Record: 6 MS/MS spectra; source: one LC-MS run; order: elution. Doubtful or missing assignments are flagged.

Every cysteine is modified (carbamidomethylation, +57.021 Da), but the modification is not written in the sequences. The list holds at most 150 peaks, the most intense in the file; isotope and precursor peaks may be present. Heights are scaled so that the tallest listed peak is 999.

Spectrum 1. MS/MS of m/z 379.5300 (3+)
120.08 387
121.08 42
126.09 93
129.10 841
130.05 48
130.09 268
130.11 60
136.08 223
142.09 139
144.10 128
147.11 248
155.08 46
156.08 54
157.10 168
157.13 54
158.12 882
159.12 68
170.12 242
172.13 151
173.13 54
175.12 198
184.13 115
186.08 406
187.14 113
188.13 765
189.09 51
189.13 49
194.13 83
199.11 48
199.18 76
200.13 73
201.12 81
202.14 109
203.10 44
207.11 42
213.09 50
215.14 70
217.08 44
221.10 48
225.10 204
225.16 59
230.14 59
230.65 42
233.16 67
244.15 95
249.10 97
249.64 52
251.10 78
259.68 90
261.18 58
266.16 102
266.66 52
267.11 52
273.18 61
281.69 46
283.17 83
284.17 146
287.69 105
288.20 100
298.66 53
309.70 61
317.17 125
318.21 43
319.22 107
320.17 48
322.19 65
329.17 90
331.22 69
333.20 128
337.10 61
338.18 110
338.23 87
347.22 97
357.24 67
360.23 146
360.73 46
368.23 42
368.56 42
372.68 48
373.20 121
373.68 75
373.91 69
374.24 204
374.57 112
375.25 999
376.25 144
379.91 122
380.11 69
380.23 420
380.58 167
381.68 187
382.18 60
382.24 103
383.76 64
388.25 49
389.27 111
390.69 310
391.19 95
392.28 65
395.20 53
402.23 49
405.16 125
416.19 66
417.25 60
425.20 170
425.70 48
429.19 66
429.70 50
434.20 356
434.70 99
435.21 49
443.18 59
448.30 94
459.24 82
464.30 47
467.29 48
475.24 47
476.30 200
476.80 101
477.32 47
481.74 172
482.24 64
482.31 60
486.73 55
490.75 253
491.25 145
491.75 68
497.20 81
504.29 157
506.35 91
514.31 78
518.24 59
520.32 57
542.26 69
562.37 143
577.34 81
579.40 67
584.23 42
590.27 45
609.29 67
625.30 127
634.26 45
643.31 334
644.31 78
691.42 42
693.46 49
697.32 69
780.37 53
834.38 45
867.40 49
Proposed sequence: (carb)-ILSHTEEHK - highly likely
Elemental formula: C48H77N15O17
Source protein: Very-long-chain (3R)-3-hydroxyacyl-CoA dehydratase 2 (HACD2, Q6Y1H2)
Species: Homo sapiens
Peak labels: 147.11 [y1+] | 284.17 [y2+] | 207.11 [y3++] | 542.26 [y4+] | 643.31 [y5+] | 780.37 [y6+] | 390.69 [y6++] | 867.40 [y7+] | 434.20 [y7++] | 490.75 [y8++] | 157.10 [b1+] | 130.09 [y1-NH3+] | 266.16 [y2-H2O+] | 395.20 [y3-H2O+] | 625.30 [y5-H2O+] | 381.68 [y6-H2O++] | 425.20 [y7-H2O++] | 481.74 [y8-H2O++] | 486.73 [b8-H2O++] | 129.10 [a1+] | 320.17 [internal LSH-H2O] | 338.18 [internal LSH] | 497.20 [internal HTEE] | 130.11 [a1+ isotope] | 382.18 [y6-H2O++ isotope] | 391.19 [y6++ isotope] | 425.70 [y7-H2O++ isotope] | 434.70 [y7++ isotope] | 435.21 [y7++ 2nd isotope] | 482.24 [y8-H2O++ isotope] | 491.25 [y8++ isotope] | 491.75 [y8++ 2nd isotope] | 644.31 [y5+ isotope]

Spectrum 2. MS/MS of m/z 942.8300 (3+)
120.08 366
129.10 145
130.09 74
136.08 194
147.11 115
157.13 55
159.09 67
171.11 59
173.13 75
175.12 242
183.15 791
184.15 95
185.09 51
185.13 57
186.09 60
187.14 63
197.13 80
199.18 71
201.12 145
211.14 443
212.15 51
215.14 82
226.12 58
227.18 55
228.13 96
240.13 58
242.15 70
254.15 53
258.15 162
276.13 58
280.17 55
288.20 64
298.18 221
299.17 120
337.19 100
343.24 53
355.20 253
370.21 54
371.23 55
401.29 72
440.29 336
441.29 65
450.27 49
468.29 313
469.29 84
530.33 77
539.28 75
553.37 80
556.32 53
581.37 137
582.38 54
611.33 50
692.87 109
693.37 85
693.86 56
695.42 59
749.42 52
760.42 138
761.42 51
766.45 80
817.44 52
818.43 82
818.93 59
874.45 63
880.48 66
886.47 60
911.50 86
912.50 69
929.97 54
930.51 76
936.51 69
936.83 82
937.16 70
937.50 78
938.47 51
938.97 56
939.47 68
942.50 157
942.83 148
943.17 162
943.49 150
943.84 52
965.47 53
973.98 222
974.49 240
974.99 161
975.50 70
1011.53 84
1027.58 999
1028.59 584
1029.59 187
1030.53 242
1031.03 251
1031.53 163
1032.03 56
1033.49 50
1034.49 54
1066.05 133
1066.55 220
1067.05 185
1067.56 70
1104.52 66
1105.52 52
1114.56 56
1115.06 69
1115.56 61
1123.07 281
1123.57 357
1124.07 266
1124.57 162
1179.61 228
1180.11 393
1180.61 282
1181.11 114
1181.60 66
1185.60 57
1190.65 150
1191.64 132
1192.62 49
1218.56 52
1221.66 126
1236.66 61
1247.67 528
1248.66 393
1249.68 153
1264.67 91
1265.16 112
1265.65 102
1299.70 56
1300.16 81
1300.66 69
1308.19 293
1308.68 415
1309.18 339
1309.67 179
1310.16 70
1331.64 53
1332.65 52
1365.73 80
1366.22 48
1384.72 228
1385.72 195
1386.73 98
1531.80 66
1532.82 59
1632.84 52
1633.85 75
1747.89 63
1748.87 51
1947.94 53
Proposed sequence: PLSGLLNALAQDTFHGYPGITEELLR with an M+1 precursor - highly likely
Elemental formula: C128H201N33O39
Source protein: COMM domain-containing protein 1 (COMMD1, Q8N668)
Species: Homo sapiens
Peak labels: 175.12 [y1+] | 288.20 [y2+] | 401.29 [y3+] | 530.33 [y4+] | 760.42 [y6+] | 930.51 [y8+] | 1027.58 [y9+] | 1190.65 [y10+] | 1247.67 [y11+] | 1384.72 [y12+] | 692.87 [y12++] | 1531.80 [y13+] | 1632.84 [y14+] | 1747.89 [y15+] | 874.45 [y15++] | 938.47 [y16++] | 973.98 [y17++] | 1030.53 [y18++] | 1066.05 [y19++] | 1123.07 [y20++] | 1179.61 [y21++] | 1264.67 [y23++] | 1308.19 [y24++] | 211.14 [b2+] | 298.18 [b3+] | 355.20 [b4+] | 468.29 [b5+] | 581.37 [b6+] | 695.42 [b7+] | 766.45 [b8+] | 818.43 [b16++] | 965.47 [y17-NH3++] | 1114.56 [y20-NH3++] | 280.17 [b3-H2O+] | 337.19 [b4-H2O+] | 450.27 [b5-H2O+] | 749.42 [b8-NH3+] | 183.15 [a2+] | 440.29 [a5+] | 553.37 [a6+] | 936.51 [precursor-H2O+++] | 936.83 [precursor-NH3+++] | 157.13 [internal AL-CO] | 171.11 [internal GL] | 173.13 [internal LS-CO] | 185.13 [internal AL] | 186.09 [internal NA] | 187.14 [internal IT-CO] | 197.13 [internal IT-H2O] | 199.18 [internal LL-CO] | 201.12 [internal LS] | 215.14 [internal IT] | 227.18 [internal LL] | 228.13 [internal LN] | 240.13 [internal LSG-H2O] | 258.15 [internal LSG] | 299.17 [internal LNA] | 370.21 [internal NALA] | 120.08 [F immonium] | 136.08 [Y immonium] | 184.15 [a2+ isotope] | 212.15 [b2+ isotope] | 441.29 [a5+ isotope] | 469.29 [b5+ isotope] | 582.38 [b6+ isotope] | 693.37 [y12++ isotope] | 818.93 [b16++ isotope] | 937.16 [precursor-NH3+++ isotope] | 937.50 [precursor-NH3+++ 2nd isotope] | 938.97 [y16++ isotope] | 939.47 [y16++ 2nd isotope] | 974.49 [y17++ isotope] | 974.99 [y17++ 2nd isotope] | 975.50 [y17++ 3rd isotope] | 1028.59 [y9+ isotope] | 1029.59 [y9+ 2nd isotope] | 1031.03 [y18++ isotope] | 1031.53 [y18++ 2nd isotope] | 1032.03 [y18++ 3rd isotope] | 1066.55 [y19++ isotope] | 1067.05 [y19++ 2nd isotope] | 1067.56 [y19++ 3rd isotope] | 1115.06 [y20-NH3++ isotope] | 1115.56 [y20-NH3++ 2nd isotope] | 1123.57 [y20++ isotope] | 1124.07 [y20++ 2nd isotope] | 1124.57 [y20++ 3rd isotope] | 1180.11 [y21++ isotope] | 1180.61 [y21++ 2nd isotope] | 1181.11 [y21++ 3rd isotope] | 1191.64 [y10+ isotope] | 1248.66 [y11+ isotope] | 1249.68 [y11+ 2nd isotope] | 1265.16 [y23++ isotope] | 1308.68 [y24++ isotope] | 1309.18 [y24++ 2nd isotope] | 1309.67 [y24++ 3rd isotope] | 1385.72 [y12+ isotope] | 1386.73 [y12+ 2nd isotope] | 1532.82 [y13+ isotope] | 1633.85 [y14+ isotope]

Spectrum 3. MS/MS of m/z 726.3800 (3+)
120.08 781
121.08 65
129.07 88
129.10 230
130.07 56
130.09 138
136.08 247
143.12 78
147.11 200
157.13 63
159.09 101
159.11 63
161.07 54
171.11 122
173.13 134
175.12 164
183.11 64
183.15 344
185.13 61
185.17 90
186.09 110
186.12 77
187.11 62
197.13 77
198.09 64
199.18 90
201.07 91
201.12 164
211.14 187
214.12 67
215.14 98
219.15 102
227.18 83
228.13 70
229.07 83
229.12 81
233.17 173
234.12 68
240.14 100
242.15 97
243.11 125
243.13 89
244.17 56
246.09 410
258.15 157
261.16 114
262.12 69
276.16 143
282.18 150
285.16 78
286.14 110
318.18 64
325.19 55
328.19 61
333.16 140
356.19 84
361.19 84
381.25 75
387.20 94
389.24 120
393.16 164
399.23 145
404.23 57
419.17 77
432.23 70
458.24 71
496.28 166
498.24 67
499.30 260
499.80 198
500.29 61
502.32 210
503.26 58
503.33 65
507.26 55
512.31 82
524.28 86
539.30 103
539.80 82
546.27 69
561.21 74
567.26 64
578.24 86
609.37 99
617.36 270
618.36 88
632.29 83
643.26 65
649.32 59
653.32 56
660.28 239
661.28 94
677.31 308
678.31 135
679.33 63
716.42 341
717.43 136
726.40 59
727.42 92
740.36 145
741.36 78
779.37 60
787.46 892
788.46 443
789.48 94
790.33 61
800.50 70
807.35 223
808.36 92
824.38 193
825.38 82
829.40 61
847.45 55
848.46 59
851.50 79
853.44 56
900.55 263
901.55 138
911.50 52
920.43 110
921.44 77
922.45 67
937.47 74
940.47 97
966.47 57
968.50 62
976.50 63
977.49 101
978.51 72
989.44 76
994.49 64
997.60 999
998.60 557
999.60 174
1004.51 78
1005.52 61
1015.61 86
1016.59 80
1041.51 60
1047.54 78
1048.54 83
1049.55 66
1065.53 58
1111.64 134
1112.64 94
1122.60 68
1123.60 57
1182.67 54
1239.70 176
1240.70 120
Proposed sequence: MNFANVFIGANPLAVDLLEK with an M+1 precursor - more likely than not or MNFANVFIGAN(deam)PLAVDLLEK - less likely
Source protein: Mitogen-activated protein kinase 14 (MAPK14, Q16539)
Species: Homo sapiens
Peak labels for the first candidate: 147.11 [y1+] | 276.16 [y2+] | 389.24 [y3+] | 502.32 [y4+] | 617.36 [y5+] | 716.42 [y6+] | 787.46 [y7+] | 900.55 [y8+] | 997.60 [y9+] | 499.30 [y9++] | 1111.64 [y10+] | 1182.67 [y11+] | 1239.70 [y12+] | 246.09 [b2+] | 393.16 [b3+] | 578.24 [b5+] | 677.31 [b6+] | 824.38 [b7+] | 937.47 [b8+] | 994.49 [b9+] | 1065.53 [b10+] | 129.10 [y1-H2O+] | 130.09 [y1-NH3+] | 258.15 [y2-H2O+] | 229.07 [b2-NH3+] | 561.21 [b5-NH3+] | 660.28 [b6-NH3+] | 807.35 [b7-NH3+] | 920.43 [b8-NH3+] | 649.32 [a6+] | 129.07 [internal GA] | 143.12 [internal IG-CO] | 157.13 [internal LA-CO] | 171.11 [internal IG] | 183.15 [internal PL-CO] | 185.13 [internal LA] | 186.09 [internal AN] | 186.12 [internal NV-CO] | 199.18 [internal LL-CO] | 201.12 [internal DL-CO] | 211.14 [internal PL] | 214.12 [internal NV] | 215.14 [internal LE-CO] | 227.18 [internal LL] | 229.12 [internal DL] | 233.17 [internal FI-CO] | 234.12 [internal NF-CO] | 242.15 [internal IGA] | 243.11 [internal GAN] | 243.13 [internal LE] | 261.16 [internal FI] | 262.12 [internal NF] | 282.18 [internal PLA] | 285.16 [internal ANV] | 286.14 [internal AVD] | 318.18 [internal FIG] | 325.19 [internal NPL] | 328.19 [internal VDL] | 333.16 [internal NFA] | 361.19 [internal NVF] | 381.25 [internal PLAV] | 399.23 [internal LAVD] | 432.23 [internal FANV] | 496.28 [internal PLAVD] | 609.37 [internal PLAVDL] | 120.08 [F immonium] | 121.08 [F immonium isotope] | 499.80 [y9++ isotope] | 503.33 [y4+ isotope] | 618.36 [y5+ isotope] | 661.28 [b6-NH3+ isotope] | 678.31 [b6+ isotope] | 717.43 [y6+ isotope] | 788.46 [y7+ isotope] | 825.38 [b7+ isotope] | 901.55 [y8+ isotope] | 921.44 [b8-NH3+ isotope] | 922.45 [b8-NH3+ 2nd isotope] | 998.60 [y9+ isotope] | 999.60 [y9+ 2nd isotope] | 1112.64 [y10+ isotope] | 1240.70 [y12+ isotope]

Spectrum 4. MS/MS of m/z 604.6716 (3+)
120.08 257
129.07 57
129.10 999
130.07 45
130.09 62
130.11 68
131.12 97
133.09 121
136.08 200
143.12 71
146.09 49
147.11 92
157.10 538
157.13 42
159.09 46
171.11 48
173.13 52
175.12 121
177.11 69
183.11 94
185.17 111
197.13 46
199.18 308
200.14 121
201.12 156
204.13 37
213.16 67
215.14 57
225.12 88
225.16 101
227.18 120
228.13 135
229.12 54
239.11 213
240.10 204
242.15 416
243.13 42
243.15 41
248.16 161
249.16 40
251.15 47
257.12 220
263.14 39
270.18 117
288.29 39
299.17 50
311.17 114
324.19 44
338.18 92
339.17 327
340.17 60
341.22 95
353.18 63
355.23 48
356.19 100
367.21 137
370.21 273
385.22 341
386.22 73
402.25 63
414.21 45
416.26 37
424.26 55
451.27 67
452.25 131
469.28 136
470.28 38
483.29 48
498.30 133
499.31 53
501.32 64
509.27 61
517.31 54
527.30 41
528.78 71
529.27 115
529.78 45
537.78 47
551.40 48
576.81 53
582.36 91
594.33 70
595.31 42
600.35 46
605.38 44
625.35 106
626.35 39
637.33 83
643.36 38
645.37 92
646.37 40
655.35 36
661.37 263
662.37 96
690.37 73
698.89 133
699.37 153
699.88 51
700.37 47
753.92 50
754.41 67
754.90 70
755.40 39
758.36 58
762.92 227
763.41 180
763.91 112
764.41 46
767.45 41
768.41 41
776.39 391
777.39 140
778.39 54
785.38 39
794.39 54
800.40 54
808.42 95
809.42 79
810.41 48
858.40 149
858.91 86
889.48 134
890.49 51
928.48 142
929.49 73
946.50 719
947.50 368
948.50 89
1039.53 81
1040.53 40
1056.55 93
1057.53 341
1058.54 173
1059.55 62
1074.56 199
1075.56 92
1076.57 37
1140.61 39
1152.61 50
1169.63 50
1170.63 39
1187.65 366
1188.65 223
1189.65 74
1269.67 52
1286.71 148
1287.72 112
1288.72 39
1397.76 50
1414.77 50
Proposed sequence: (carb)-IIQQVLQGLDYLHTK - almost certain
Elemental formula: C82H134N22O24
Source protein: SRSF protein kinase 1 (SRPK1, Q96SB4)
Species: Homo sapiens
Peak labels: 147.11 [y1+] | 248.16 [y2+] | 385.22 [y3+] | 498.30 [y4+] | 661.37 [y5+] | 776.39 [y6+] | 889.48 [y7+] | 946.50 [y8+] | 1074.56 [y9+] | 537.78 [y9++] | 1187.65 [y10+] | 594.33 [y10++] | 1286.71 [y11+] | 1414.77 [y12+] | 157.10 [b1+] | 270.18 [b2+] | 130.09 [y1-NH3+] | 367.21 [y3-H2O+] | 643.36 [y5-H2O+] | 928.48 [y8-H2O+] | 1056.55 [y9-H2O+] | 1057.53 [y9-NH3+] | 528.78 [y9-H2O++] | 529.27 [y9-NH3++] | 1169.63 [y10-H2O+] | 1269.67 [y11-NH3+] | 1397.76 [y12-NH3+] | 698.89 [y12-H2O++] | 699.37 [y12-NH3++] | 762.92 [y13-H2O++] | 509.27 [b4-NH3+] | 129.10 [a1+] | 143.12 [internal GL-CO] | 171.11 [internal GL] | 185.17 [internal VL-CO] | 200.14 [internal QV-CO] | 201.12 [internal LD-CO] | 213.16 [internal VL] | 228.13 [internal QV] | 229.12 [internal LD] | 239.11 [internal HT] | 242.15 [internal IQ] | 251.15 [internal LH] | 257.12 [internal QQ] | 299.17 [internal LQG] | 341.22 [internal QVL] | 356.19 [internal QQV] | 370.21 [internal IQQ] | 469.28 [internal IQQV] | 136.08 [Y immonium] | 130.11 [a1+ isotope] | 243.15 [internal IQ isotope] | 249.16 [y2+ isotope] | 386.22 [y3+ isotope] | 470.28 [internal IQQV isotope] | 499.31 [y4+ isotope] | 529.78 [y9-NH3++ isotope] | 662.37 [y5+ isotope] | 763.41 [y13-H2O++ isotope] | 763.91 [y13-H2O++ 2nd isotope] | 764.41 [y13-H2O++ 3rd isotope] | 777.39 [y6+ isotope] | 778.39 [y6+ 2nd isotope] | 929.49 [y8-H2O+ isotope] | 947.50 [y8+ isotope] | 948.50 [y8+ 2nd isotope] | 1058.54 [y9-NH3+ isotope] | 1059.55 [y9-NH3+ 2nd isotope] | 1075.56 [y9+ isotope] | 1076.57 [y9+ 2nd isotope] | 1170.63 [y10-H2O+ isotope] | 1188.65 [y10+ isotope] | 1189.65 [y10+ 2nd isotope] | 1287.72 [y11+ isotope] | 1288.72 [y11+ 2nd isotope]

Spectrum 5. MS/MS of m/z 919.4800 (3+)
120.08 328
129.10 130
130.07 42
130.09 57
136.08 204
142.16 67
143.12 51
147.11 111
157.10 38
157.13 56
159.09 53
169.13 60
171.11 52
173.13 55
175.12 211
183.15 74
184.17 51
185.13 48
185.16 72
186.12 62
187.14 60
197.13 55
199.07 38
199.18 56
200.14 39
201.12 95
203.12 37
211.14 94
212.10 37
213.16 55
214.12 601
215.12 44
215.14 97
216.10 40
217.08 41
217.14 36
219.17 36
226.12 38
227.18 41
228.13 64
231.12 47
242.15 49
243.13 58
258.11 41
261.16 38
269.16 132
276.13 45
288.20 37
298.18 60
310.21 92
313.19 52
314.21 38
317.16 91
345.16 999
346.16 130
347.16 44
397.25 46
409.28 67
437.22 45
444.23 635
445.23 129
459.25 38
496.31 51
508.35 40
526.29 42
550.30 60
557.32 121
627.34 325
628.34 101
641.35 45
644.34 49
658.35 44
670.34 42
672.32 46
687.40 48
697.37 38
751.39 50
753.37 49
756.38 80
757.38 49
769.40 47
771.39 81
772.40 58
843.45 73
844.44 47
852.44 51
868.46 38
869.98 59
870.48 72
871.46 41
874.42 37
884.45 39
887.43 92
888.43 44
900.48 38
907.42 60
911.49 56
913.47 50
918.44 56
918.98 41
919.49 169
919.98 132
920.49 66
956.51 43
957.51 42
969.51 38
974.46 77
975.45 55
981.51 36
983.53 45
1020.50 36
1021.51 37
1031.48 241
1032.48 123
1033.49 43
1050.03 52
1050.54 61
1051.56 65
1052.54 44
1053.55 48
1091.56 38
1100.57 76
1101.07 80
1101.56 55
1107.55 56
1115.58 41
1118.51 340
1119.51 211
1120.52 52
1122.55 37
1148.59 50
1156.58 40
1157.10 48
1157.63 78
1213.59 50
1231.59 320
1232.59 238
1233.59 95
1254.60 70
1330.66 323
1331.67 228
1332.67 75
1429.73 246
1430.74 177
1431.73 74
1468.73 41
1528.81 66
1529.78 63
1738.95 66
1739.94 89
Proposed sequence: (carb)-GLMVITGSESPIVVVLSGSMEPAFHR - highly likely
Elemental formula: C121H198N32O37S2
Source protein: Signal peptidase complex catalytic subunit SEC11A (SEC11A, P67812)
Species: Homo sapiens
Peak labels: 175.12 [y1+] | 459.25 [y3+] | 627.34 [y5+] | 756.38 [y6+] | 887.43 [y7+] | 974.46 [y8+] | 1031.48 [y9+] | 1118.51 [y10+] | 1231.59 [y11+] | 1330.66 [y12+] | 1429.73 [y13+] | 1528.81 [y14+] | 1738.95 [y16+] | 869.98 [y16++] | 913.47 [y17++] | 1050.03 [y20++] | 1100.57 [y21++] | 1157.10 [y22++] | 214.12 [b2+] | 345.16 [b3+] | 444.23 [b4+] | 557.32 [b5+] | 658.35 [b6+] | 1213.59 [y11-H2O+] | 969.51 [y18-NH3++] | 1091.56 [y21-H2O++] | 1148.59 [y22-NH3++] | 697.37 [b7-H2O+] | 186.12 [a2+] | 317.16 [a3+] | 173.13 [internal LS-CO] | 183.15 [internal PI-CO] | 185.16 [internal VI-CO] | 187.14 [internal IT-CO] | 197.13 [internal IT-H2O] | 199.07 [internal SE-H2O] | 201.12 [internal LS] | 203.12 [internal MV-CO] | 211.14 [internal PI] | 213.16 [internal VI] | 215.14 [internal IT] | 217.08 [internal SE] | 231.12 [internal MV] | 298.18 [internal SPI] | 310.21 [internal PIV] | 314.21 [internal VIT] | 397.25 [internal SPIV] | 409.28 [internal PIVV] | 508.35 [internal PIVVV] | 120.08 [F immonium] | 215.12 [b2+ isotope] | 346.16 [b3+ isotope] | 445.23 [b4+ isotope] | 628.34 [y5+ isotope] | 757.38 [y6+ isotope] | 870.48 [y16++ isotope] | 888.43 [y7+ isotope] | 975.45 [y8+ isotope] | 1032.48 [y9+ isotope] | 1050.54 [y20++ isotope] | 1101.07 [y21++ isotope] | 1119.51 [y10+ isotope] | 1120.52 [y10+ 2nd isotope] | 1232.59 [y11+ isotope] | 1233.59 [y11+ 2nd isotope] | 1331.67 [y12+ isotope] | 1332.67 [y12+ 2nd isotope] | 1430.74 [y13+ isotope] | 1431.73 [y13+ 2nd isotope]

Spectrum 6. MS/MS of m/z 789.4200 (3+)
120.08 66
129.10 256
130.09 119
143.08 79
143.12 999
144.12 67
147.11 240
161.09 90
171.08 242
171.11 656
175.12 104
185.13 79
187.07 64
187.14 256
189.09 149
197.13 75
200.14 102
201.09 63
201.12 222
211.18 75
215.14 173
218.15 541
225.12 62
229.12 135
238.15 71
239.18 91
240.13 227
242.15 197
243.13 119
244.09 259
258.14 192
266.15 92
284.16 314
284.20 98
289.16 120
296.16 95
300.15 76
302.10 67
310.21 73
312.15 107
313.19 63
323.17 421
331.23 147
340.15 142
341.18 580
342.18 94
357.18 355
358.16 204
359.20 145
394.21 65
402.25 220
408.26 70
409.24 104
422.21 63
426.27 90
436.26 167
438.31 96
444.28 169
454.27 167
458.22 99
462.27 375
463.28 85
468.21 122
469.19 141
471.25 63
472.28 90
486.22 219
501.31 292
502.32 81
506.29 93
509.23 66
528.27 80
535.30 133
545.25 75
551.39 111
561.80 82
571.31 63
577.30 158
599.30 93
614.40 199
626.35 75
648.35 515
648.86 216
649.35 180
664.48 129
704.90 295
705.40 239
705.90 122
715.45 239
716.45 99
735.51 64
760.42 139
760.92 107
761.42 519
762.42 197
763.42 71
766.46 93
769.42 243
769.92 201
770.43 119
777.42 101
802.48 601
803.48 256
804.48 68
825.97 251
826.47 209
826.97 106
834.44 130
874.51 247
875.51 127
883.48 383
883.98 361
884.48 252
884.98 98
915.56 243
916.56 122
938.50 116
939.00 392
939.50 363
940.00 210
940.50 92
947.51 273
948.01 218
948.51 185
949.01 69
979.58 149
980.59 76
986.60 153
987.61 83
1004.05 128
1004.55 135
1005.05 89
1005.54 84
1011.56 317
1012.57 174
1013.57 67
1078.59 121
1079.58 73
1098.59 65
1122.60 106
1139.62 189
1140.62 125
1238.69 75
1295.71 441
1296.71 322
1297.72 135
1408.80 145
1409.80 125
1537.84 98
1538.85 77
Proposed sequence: GLSTLQDIEIGVQHILADMIAK with an M+1 precursor - highly likely
Elemental formula: C104H177N27O33S
Source protein: S1 RNA-binding domain-containing protein 1 (SRBD1, Q8N5C6)
Species: Homo sapiens
Peak labels: 147.11 [y1+] | 218.15 [y2+] | 331.23 [y3+] | 462.27 [y4+] | 577.30 [y5+] | 761.42 [y7+] | 874.51 [y8+] | 1011.56 [y9+] | 506.29 [y9++] | 1139.62 [y10+] | 1238.69 [y11+] | 1295.71 [y12+] | 1408.80 [y13+] | 704.90 [y13++] | 1537.84 [y14+] | 769.42 [y14++] | 825.97 [y15++] | 883.48 [y16++] | 947.51 [y17++] | 1004.05 [y18++] | 171.11 [b2+] | 258.14 [b3+] | 359.20 [b4+] | 472.28 [b5+] | 129.10 [y1-H2O+] | 130.09 [y1-NH3+] | 200.14 [y2-H2O+] | 201.12 [y2-NH3+] | 1122.60 [y10-NH3+] | 561.80 [y10-NH3++] | 760.42 [y14-H2O++] | 938.50 [y17-H2O++] | 939.00 [y17-NH3++] | 240.13 [b3-H2O+] | 341.18 [b4-H2O+] | 454.27 [b5-H2O+] | 143.12 [a2+] | 444.28 [a5+] | 161.09 [internal ST-CO] | 171.08 [internal ST-H2O] | 185.13 [internal LA] | 187.07 [internal AD] | 187.14 [internal TL-CO] | 189.09 [internal ST] | 197.13 [internal TL-H2O] | 215.14 [internal TL] | 225.12 [internal IE-H2O] | 229.12 [internal DI] | 242.15 [internal LQ] | 243.13 [internal IE] | 244.09 [internal QD] | 300.15 [internal EIG] | 340.15 [internal DIE-H2O] | 357.18 [internal LQD] | 358.16 [internal DIE] | 422.21 [internal GVQH] | 458.22 [internal TLQD] | 471.25 [internal DIEI] | 486.22 [internal QDIE] | 144.12 [a2+ isotope] | 342.18 [b4-H2O+ isotope] | 463.28 [y4+ isotope] | 705.40 [y13++ isotope] | 705.90 [y13++ 2nd isotope] | 760.92 [y14-H2O++ isotope] | 762.42 [y7+ isotope] | 763.42 [y7+ 2nd isotope] | 769.92 [y14++ isotope] | 770.43 [y14++ 2nd isotope] | 826.47 [y15++ isotope] | 826.97 [y15++ 2nd isotope] | 875.51 [y8+ isotope] | 883.98 [y16++ isotope] | 884.48 [y16++ 2nd isotope] | 884.98 [y16++ 3rd isotope] | 939.50 [y17-NH3++ isotope] | 940.00 [y17-NH3++ 2nd isotope] | 940.50 [y17-NH3++ 3rd isotope] | 948.01 [y17++ isotope] | 948.51 [y17++ 2nd isotope] | 949.01 [y17++ 3rd isotope] | 1004.55 [y18++ isotope] | 1005.05 [y18++ 2nd isotope] | 1012.57 [y9+ isotope] | 1013.57 [y9+ 2nd isotope] | 1140.62 [y10+ isotope] | 1296.71 [y12+ isotope] | 1297.72 [y12+ 2nd isotope] | 1409.80 [y13+ isotope] | 1538.85 [y14+ isotope]

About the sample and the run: The sample was obtained from Homo sapiens. Conditions of this sample: run type: fraction series; strain: HEK293; material: cells; dose: 250 µg peptide; fraction: 03. Proteolytic enzyme: trypsin. Fragmentation technique: HCD.